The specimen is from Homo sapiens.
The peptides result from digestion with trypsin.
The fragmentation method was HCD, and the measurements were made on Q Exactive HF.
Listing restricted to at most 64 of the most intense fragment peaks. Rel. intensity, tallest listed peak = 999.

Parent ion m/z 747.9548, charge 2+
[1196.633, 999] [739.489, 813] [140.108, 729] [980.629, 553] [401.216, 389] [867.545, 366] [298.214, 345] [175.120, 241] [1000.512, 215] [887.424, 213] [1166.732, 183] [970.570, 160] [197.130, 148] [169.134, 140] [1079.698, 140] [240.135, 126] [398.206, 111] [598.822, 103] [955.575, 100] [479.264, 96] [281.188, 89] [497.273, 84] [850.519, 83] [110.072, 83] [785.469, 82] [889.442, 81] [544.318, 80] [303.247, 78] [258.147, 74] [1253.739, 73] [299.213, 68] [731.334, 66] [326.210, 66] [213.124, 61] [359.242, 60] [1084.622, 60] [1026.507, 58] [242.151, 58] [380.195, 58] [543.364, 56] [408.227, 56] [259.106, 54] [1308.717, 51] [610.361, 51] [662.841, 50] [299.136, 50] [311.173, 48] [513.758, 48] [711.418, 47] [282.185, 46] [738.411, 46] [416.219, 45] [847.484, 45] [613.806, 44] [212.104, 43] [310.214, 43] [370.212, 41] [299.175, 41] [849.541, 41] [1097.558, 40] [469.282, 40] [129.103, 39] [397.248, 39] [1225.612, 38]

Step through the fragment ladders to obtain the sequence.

A precursor at m/z 747.9548 with charge 2+ means a neutral mass of 1493.895 Da.

y series from the C-terminal end, starting value H2O + H+ (19.018):
y1 175.120: +156.102 = R
y? 359.242: +184.122 = tentatively A + L/I, order unknown
y? 543.364: +184.122 = tentatively A + L/I, order unknown
y? 739.489: +196.125 = tentatively P + V, order unknown
y? 867.545: +128.056 = Q
y? 980.629: +113.084 = L/I
y? 1079.698: +99.069 = V
y? 1166.732: +87.034 = S
Whole peptide (MH+) minus the last y ion: 328.17 = unidentified residues

Reading the b ions from the N-terminus, with a proton (1.007) as the start:
b? 258.147: +257.140 = tentatively E + K, or R + T, order unknown
b? 416.219: +158.072 = tentatively A + S, or G + T, order unknown

The complement of y 1166.732 lies 71.03 from b 258.147: A

What the steps support is (257.140 Da)ASVLQ(196.125 Da)(184.122 Da)(184.122 Da)R; they leave the rest open. Mass does not tell L from I, so L stands for either.

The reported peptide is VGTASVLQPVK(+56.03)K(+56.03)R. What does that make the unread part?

Gap 257.140 -> VGT (257.138)
Gap 196.125 -> PV (196.121)
Gap 184.122 -> K(+56.03) (184.121)
Gap 184.122 -> K(+56.03) (184.121)
The peptide's calculated mass is 1493.893 Da.

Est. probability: 90%
What each peak is: a2 129.10 | y1 175.12 | b3-H2O 240.14 | b3 258.15 | b4-H2O 311.17 | y2 359.24 | b5-H2O 398.21 | b5 416.22 | b6-H2O 497.27 | y3 543.36 | b7-H2O 610.36 | b8-H2O 738.41 | y5 739.49 | y6-NH3 850.52 | y6 867.55 | y7 980.63 | y8 1079.70 | y9 1166.73